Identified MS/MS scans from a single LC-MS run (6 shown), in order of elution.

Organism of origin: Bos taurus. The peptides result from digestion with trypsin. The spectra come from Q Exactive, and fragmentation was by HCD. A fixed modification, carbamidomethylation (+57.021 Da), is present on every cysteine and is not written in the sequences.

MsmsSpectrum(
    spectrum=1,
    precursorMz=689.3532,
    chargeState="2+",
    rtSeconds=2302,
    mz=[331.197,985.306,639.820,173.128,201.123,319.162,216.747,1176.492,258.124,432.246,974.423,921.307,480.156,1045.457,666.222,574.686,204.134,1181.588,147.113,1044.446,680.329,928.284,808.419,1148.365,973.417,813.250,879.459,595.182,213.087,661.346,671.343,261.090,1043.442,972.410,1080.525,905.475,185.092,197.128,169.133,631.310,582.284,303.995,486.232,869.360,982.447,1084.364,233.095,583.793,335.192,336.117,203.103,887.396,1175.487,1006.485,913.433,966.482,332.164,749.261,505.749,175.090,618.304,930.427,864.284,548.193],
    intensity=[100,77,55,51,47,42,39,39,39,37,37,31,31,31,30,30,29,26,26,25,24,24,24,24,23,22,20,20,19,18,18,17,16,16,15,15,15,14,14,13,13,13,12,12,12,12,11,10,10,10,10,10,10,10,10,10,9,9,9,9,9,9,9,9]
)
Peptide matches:
#1 VPTNSAFGSSVPSK [secure, 99%]
Elemental formula: C60H96N16O21; Precursor mass error: -1.3 ppm
What each peak is: 147.113 -> y1, 169.133 -> a2, 197.128 -> b2, 331.197 -> y3, 582.284 -> y12-H2O²⁺, 631.310 -> y13-NH3²⁺, 639.820 -> y13²⁺, 661.346 -> y7, 808.419 -> y8, 879.459 -> y9, 930.427 -> b10-H2O, 966.482 -> y10, 1080.525 -> y11, 1181.588 -> y12

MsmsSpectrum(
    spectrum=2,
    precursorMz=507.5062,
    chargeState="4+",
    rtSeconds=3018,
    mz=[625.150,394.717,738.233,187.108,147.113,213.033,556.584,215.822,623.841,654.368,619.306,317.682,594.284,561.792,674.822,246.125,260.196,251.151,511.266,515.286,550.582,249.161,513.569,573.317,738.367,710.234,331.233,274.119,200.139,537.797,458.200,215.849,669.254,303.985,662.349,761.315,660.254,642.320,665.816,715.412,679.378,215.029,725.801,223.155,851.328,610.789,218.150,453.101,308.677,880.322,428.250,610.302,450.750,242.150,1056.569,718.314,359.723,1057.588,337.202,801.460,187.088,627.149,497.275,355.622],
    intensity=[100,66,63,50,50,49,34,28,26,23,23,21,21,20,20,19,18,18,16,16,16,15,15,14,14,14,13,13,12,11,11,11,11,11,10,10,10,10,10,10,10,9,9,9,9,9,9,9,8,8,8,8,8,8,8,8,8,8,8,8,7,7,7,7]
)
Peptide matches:
#1 AKLDSFQDTGMDHHALLK [secure, 99%]
Elemental formula: C88H139N25O28S; Precursor mass error: +0.7 ppm
What each peak is: 147.113 -> y1, 200.139 -> b2, 260.196 -> y2, 359.723 -> y6²⁺, 428.250 -> b4, 497.275 -> b5-H2O, 511.266 -> y9²⁺, 515.286 -> b5, 561.792 -> y10²⁺, 610.302 -> y11-H2O²⁺, 610.789 -> y11-NH3²⁺, 619.306 -> y11²⁺, 662.349 -> b6, 674.822 -> y12-NH3²⁺

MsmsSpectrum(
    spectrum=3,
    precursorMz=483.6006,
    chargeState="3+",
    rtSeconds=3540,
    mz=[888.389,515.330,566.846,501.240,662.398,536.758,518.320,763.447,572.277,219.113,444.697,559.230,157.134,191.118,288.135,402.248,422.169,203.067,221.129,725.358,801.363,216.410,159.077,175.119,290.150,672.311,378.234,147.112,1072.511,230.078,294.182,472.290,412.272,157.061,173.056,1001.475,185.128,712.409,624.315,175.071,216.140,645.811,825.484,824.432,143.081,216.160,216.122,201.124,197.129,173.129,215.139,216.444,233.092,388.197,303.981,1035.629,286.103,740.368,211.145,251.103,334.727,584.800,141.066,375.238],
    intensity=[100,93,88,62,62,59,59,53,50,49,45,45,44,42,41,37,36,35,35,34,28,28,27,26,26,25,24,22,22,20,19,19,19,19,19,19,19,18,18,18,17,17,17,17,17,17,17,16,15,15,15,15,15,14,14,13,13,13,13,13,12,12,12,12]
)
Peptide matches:
#1 DGGSPPLLTHVTVR [probable, 90%]
Elemental formula: C63H105N19O20; Precursor mass error: +1.1 ppm
What each peak is: 173.056 -> b2, 175.119 -> y1, 230.078 -> b3, 375.238 -> y3, 518.320 -> y9²⁺, 566.846 -> y10²⁺, 712.409 -> y6, 1035.629 -> y9

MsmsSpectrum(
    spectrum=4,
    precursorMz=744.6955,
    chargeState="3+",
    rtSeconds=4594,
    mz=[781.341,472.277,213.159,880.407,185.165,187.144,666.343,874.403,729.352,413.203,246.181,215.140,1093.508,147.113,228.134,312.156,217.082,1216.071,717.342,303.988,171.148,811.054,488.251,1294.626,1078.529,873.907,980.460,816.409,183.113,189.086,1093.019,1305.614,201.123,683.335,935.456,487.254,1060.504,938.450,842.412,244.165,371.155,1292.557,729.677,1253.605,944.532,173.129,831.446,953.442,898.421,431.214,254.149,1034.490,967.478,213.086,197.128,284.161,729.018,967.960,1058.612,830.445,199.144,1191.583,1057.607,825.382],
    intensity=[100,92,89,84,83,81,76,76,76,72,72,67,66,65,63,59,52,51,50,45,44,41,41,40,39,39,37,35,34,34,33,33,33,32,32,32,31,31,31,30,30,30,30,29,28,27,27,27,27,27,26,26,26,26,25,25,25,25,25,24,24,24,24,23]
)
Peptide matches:
#1 INASMNGHLPFAVVGSM[+15.9949]DEVK [probable, 90%]
Elemental formula: C96H154N26O31S2; Precursor mass error: -3.0 ppm
What each peak is: 147.113 -> y1, 228.134 -> b2, 246.181 -> y2, 717.342 -> y7-CH4SO, 781.341 -> y7, 816.409 -> y8-CH4SO, 880.407 -> y8, 938.450 -> b9, 1034.490 -> b20-H2O²⁺, 1253.605 -> b12, 1294.626 -> y12

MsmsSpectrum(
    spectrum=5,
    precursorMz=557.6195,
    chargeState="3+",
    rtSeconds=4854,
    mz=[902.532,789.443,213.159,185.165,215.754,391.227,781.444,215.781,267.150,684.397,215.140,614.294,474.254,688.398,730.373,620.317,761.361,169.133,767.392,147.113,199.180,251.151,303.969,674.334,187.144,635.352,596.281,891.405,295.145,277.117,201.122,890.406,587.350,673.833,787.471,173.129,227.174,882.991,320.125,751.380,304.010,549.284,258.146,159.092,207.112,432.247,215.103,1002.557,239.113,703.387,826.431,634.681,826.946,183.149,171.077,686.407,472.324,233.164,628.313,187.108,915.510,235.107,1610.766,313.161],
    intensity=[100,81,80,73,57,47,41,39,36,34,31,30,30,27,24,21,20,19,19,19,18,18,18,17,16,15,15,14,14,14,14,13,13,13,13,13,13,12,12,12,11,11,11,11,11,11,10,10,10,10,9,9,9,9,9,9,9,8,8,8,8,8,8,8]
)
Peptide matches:
#1 HLDTFFEPPLPTEK [secure, 99%]
Elemental formula: C79H115N17O23; Precursor mass error: +0.9 ppm
What each peak is: 147.113 -> y1, 251.151 -> b2, 258.146 -> y2-H2O, 391.227 -> y7²⁺, 474.254 -> y4, 587.350 -> y5, 596.281 -> b5-H2O, 614.294 -> b5, 684.397 -> y6, 761.361 -> b6, 767.392 -> y13²⁺, 781.444 -> y7, 890.406 -> b7, 891.405 -> b7 iso1

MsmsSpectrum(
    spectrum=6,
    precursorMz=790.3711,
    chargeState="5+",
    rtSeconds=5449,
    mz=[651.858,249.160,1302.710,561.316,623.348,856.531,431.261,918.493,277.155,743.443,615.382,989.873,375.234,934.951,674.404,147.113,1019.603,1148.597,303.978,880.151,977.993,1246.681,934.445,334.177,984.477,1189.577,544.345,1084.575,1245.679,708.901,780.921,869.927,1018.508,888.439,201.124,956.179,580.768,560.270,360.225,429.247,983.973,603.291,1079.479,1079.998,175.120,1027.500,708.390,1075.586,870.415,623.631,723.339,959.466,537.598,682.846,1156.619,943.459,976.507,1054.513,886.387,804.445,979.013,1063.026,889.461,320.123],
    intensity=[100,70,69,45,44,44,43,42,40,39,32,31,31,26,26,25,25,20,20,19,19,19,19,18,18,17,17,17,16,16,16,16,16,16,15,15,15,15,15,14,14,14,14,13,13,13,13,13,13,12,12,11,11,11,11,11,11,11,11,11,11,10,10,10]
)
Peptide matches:
#1 NLHTHHFPSPLTNNQEVSAFGEDGEGDDLDLWTVR [probable, 90%]
Elemental formula: C172H251N49O59; Precursor mass error: +1.1 ppm
What each peak is: 175.120 -> y1, 375.234 -> y3, 537.598 -> b14³⁺, 561.316 -> y4, 603.291 -> b5, 674.404 -> y5, 682.846 -> b12-H2O²⁺, 723.339 -> b6-NH3, 869.927 -> b15²⁺, 870.415 -> b7-NH3, 934.445 -> b16²⁺, 934.951 -> b16²⁺ iso1, 983.973 -> b17²⁺, 984.477 -> b8, 1018.508 -> b18-H2O²⁺, 1027.500 -> b18²⁺, 1054.513 -> b19-NH3²⁺, 1063.026 -> b19²⁺, 1189.577 -> y10
Probably co-isolated: YLGPEYLQAIANVK/2 at m/z 789.93, with 147.113 -> y1, 277.155 -> b2, 334.177 -> b3, 360.225 -> y3, 431.261 -> y4, 544.345 -> y5, 560.270 -> b5, 615.382 -> y6, 743.443 -> y7, 856.531 -> y8, 1148.597 -> b10, 1245.679 -> y11, 1302.710 -> y12